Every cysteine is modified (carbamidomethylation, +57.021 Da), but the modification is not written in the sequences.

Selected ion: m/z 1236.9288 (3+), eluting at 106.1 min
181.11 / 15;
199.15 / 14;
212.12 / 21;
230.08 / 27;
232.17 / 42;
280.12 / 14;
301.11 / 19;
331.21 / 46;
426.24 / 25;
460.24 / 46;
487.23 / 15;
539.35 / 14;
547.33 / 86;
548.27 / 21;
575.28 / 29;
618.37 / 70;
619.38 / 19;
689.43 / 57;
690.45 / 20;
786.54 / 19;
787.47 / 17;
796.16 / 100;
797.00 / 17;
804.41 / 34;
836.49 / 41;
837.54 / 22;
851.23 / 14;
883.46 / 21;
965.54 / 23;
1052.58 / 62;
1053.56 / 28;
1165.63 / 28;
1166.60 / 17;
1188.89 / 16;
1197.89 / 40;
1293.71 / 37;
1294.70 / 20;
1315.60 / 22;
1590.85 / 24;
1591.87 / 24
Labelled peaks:
b3-H2O 212.12
b3 230.08
y2 232.17
b4 301.11
y3 331.21
y4 460.24
b6 487.23
y5 547.33
y5 isotope 548.27
y6 618.37
y6 isotope 619.38
y7 689.43
y7 isotope 690.45
y15^2 796.16
y8 836.49
y8 isotope 837.54
b10 883.46
y9 965.54
y10 1052.58
y10 isotope 1053.56
y11 1165.63
y11 isotope 1166.60
y22^2 1197.89
y12 1293.71
y12 isotope 1294.70
b14 1315.60
y15 1590.85
y15 isotope 1591.87
Call: SAAAADGPEIFGDIPNFTDTQPTVQLSEFAASEVRG - 90%
Precursor mass error: +1.5 ppm
Intensity explained: 81%
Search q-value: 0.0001
Precursor neutral mass: 3707.765 Da

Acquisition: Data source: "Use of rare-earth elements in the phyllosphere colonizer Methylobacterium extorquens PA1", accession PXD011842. The sample was sourced from Methylorubrum extorquens PA1. The protease here was trypsin. Instrument used: Orbitrap Fusion. Fragmentation used: HCD. MS2 resolution: low (0.5 m/z tolerance).